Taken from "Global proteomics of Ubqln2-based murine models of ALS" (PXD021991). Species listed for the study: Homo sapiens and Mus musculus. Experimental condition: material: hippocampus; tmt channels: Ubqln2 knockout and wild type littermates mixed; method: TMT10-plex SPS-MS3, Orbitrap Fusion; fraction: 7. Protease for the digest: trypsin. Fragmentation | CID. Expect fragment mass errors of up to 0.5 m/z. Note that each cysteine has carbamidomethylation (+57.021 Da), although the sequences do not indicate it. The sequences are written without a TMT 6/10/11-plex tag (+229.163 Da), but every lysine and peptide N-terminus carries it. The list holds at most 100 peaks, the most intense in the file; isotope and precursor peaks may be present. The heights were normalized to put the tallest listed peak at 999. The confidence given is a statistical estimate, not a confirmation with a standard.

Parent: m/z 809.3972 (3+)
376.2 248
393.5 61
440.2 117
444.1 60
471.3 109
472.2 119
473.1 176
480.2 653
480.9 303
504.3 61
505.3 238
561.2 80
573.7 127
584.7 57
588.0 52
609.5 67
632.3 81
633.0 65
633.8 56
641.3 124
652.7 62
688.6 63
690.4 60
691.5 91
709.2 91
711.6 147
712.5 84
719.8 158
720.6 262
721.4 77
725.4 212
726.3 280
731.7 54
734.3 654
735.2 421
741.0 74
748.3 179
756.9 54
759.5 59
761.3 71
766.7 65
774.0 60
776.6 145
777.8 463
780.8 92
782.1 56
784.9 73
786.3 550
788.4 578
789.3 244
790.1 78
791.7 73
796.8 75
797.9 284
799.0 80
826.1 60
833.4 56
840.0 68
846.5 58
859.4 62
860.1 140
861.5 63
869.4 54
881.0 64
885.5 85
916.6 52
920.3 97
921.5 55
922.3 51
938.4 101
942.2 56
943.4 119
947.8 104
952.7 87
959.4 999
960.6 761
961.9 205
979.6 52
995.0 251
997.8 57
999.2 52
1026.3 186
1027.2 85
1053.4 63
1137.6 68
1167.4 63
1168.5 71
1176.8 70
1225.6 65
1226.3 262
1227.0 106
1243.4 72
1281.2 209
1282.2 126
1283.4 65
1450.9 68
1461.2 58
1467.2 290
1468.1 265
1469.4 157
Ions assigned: 376.2 = y1, 505.3 = y2, 748.3 = y4, 959.4 = y6, 480.2 = b2, 709.2 = b5, 1053.4 = b8, 1167.4 = b9, 641.3 = b11++, 734.3 = b12++, 961.9 = b16++, 1026.3 = b17++, 632.3 = b11-H2O++, 725.4 = b12-H2O++, 960.6 = y6 iso1
Best candidate: SYGATSQENGGWPNGWEK (confidence 99%)
Modifications: only the fixed ones
Elemental formula: C102[13C]8H158N26[15N]2O34
Monoisotopic mass: 2425.1704 Da
Precursor mass error: -0.3 ppm
Backbone bonds with an ion: 9 of 17
Protein match: Vesicular glutamate transporter 2 (Slc17a6, Q8BLE7)
Position in protein: 543-560
Taxon: Mus musculus
Neutral mass: 2425.170 Da
Order not shown by the fragments: S1-Y2, G3-T5, S6-E8, P13-N14, G15-W16